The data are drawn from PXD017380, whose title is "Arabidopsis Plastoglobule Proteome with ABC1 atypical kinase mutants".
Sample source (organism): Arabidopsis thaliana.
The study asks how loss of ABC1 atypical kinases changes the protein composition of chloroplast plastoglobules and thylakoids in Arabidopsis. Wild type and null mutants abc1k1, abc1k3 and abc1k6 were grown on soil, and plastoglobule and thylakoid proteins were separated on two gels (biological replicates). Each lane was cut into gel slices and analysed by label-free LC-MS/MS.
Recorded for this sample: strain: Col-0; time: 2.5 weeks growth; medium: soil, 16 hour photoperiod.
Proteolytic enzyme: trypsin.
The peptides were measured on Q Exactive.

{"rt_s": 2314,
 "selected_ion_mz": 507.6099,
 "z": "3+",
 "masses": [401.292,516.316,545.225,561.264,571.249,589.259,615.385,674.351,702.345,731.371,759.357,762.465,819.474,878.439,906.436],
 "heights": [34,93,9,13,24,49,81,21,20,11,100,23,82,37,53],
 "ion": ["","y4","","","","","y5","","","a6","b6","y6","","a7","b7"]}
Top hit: EWSKLDFVQLQK, highly likely, 90%
Elemental formula: C71H109N17O20 | Mass error: +2.9 ppm | Explained intensity: 61% | Protein: Uncharacterized protein (At5g04267, B3H5Q8) | Location: 31-42 | Observed mass: 1519.808 Da | Residues whose order the peaks leave open: E1-D6, Q9-K12